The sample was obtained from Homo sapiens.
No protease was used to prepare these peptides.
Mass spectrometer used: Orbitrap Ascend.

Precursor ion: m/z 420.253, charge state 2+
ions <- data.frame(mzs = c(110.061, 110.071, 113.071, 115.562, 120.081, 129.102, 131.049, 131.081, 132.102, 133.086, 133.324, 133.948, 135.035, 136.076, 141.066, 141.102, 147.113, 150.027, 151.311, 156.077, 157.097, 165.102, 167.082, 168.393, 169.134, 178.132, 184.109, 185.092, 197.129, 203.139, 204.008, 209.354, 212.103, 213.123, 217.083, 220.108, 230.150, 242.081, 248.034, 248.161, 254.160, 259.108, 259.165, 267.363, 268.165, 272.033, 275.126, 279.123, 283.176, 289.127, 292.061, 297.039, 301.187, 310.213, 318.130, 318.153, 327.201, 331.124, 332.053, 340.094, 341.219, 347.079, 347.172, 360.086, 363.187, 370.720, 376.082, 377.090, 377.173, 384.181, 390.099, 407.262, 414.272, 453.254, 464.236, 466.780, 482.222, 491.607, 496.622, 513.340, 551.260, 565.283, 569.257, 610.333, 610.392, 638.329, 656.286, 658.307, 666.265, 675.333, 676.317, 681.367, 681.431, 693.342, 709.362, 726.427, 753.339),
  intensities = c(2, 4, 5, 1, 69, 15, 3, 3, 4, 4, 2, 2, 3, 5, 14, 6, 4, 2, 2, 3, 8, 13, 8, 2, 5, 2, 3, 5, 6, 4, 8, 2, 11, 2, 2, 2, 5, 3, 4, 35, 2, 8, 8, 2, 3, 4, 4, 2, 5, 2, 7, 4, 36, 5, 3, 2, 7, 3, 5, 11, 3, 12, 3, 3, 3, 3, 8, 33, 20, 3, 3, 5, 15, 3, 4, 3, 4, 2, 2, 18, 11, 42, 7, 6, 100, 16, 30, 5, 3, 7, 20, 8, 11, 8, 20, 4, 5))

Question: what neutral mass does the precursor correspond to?
In daltons, 838.491, from (m/z − 1.00728) × 2.

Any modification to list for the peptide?
No, nothing to report.

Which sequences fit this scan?
GTAPVLPGK [confident, 99%]

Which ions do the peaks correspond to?
129.102: y1-H2O+; 131.081: a2+; 141.066: b2-H2O+; 147.113: y1+; 212.103: b3-H2O+; 268.165: internal-APV; 283.176: y3-H2O+; 301.187: y3+; 310.213: internal-PVL; 341.219: y7++; 414.272: y4+; 513.340: y5+; 610.392: y6+; 681.431: y7+